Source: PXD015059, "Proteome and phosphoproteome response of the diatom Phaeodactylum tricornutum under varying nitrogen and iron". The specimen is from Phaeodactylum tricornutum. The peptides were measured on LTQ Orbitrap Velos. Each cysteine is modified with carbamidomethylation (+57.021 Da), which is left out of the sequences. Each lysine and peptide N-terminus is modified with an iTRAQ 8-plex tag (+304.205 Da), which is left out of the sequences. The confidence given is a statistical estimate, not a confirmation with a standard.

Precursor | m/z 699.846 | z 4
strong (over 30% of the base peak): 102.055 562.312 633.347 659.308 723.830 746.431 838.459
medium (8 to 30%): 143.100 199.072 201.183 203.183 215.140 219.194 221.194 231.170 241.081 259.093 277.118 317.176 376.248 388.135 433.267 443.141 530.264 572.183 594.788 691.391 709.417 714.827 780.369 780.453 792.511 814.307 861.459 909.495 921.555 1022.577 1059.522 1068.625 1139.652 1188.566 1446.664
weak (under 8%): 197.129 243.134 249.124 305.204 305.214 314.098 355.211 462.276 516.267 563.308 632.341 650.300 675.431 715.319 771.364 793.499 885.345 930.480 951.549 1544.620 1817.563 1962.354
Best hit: AGEALDS(ph)EEEELAFEKELV
Estimated confidence: 0.99
Mods: phosphorylation on S7
Formula: C105[13C]14H191N26[15N]2O46P
Theoretical neutral mass: 2795.3615 Da
Explained intensity: 62%
Measured neutral mass: 2795.355 Da
Interpreted peaks: 231.170: y2, 792.511: y4, 921.555: y5, 1068.625: y6, 1139.652: y7, 691.391: y9^2, 376.248: b1, 433.267: b2, 562.312: b3, 633.347: b4, 746.431: b5, 861.459: b6, 1544.620: b11, 930.480: b7-H3PO4, 1059.522: b8-H3PO4, 1188.566: b9-H3PO4, 1446.664: b11-H3PO4, 215.140: int(EL-CO), 241.081: int(EE-H2O), 243.134: int(EL), 249.124: int(FE-CO), 259.093: int(EE), 277.118: int(FE), 388.135: int(EEE), 675.431: int(KEL), 709.417: int(FEK), 780.453: int(AFEK), 838.459: int(FEKE), 102.055: immonium E, 305.214: whole tag, 563.308: b3 M+1